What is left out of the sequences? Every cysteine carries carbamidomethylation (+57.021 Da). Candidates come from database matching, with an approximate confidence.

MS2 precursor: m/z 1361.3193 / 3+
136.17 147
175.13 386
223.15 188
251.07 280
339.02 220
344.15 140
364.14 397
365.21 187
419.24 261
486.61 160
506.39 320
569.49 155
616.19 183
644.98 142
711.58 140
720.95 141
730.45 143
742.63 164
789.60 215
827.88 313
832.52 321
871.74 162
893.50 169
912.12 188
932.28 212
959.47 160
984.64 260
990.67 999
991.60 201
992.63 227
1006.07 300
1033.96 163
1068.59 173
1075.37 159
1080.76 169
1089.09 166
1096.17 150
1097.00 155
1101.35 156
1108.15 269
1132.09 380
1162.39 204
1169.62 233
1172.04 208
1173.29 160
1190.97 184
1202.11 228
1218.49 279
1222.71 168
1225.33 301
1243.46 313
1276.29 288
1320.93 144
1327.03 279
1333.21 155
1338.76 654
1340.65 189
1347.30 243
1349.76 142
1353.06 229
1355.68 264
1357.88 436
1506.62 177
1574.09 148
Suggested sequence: SYLYAMGLTTEQIHQPLVGVASCWNEAAPCNISLMR picked at isotope +1 (0.65); or SYLYAMGLTTEQIHQPLVGVASCWN[Deamidated]EAAPCNISLMR (0.10)
A deamidated peptide is hard to tell from a heavier isotope of the unmodified one.
Observed mass: 4080.936 Da (M+1 peak)
What each peak is for the first candidate: 136.17 is imm Y, 175.13 is y1, 223.15 is a2, 251.07 is b2, 364.14 is b3, 419.24 is y3, 506.39 is y4, 893.50 is y7, 990.67 is y8, 991.60 is y8 isotope, 1173.29 is y21 2+, 1340.65 is b12-H2O

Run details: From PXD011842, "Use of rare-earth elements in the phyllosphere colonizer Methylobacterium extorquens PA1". Origin (species): Methylorubrum extorquens PA1. The study examines how rare-earth elements such as La3+ regulate methanol dehydrogenases and other proteins in the phyllosphere bacterium Methylobacterium extorquens PA1. Proteomes of bacteria recovered from Arabidopsis thaliana leaves (in planta) were compared with those of bacteria grown on plates, and La3+-regulated proteins were identified in defined media. The sample: strain: PA1; material: bacterial cells; setting: in planta (Arabidopsis thaliana phyllosphere). Digestion protease: trypsin. Which instrument and fragmentation? Orbitrap Fusion and HCD. Fragments were measured at unit resolution, so match them within 0.5 m/z.